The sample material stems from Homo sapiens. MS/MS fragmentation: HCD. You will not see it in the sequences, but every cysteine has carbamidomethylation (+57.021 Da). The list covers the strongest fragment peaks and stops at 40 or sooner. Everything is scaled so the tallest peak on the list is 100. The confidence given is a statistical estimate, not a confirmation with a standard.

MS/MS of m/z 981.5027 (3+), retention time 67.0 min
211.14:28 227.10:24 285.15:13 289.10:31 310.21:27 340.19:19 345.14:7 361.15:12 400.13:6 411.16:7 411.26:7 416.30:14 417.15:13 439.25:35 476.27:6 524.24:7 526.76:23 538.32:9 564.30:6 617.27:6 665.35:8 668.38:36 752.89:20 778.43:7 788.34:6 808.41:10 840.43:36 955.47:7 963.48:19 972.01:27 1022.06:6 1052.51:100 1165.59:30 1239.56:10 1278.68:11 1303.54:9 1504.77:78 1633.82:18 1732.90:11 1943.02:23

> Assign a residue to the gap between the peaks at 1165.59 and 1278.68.
Gap 113.09: leucine or isoleucine (L/I), residue mass 113.08.

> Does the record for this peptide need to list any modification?
None.

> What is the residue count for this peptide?
Peptide length = 26 residues.

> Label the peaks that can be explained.
416.30 is y(3); 668.38 is y(5); 840.43 is y(7); 1052.51 is y(9); 526.76 is y(9)²⁺; 1165.59 is y(10); 1278.68 is y(11); 1504.77 is y(13); 752.89 is y(13)²⁺; 1633.82 is y(14); 1732.90 is y(15); 1943.02 is y(17); 972.01 is y(17)²⁺; 361.15 is b(3); 617.27 is b(5); 788.34 is b(7); 808.41 is y(14)-H2O²⁺; 211.14 is int(PI); 227.10 is int(EP); 285.15 is int(NGI); 289.10 is int(CQ); 310.21 is int(IVP); 340.19 is int(PEI); 417.15 is int(CQQ); 439.25 is int(PIVE); 665.35 is int(PIVEPE)

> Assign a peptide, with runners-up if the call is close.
{"SICQQNGIVPIVEPEILPDGDHDLKR": 0.99}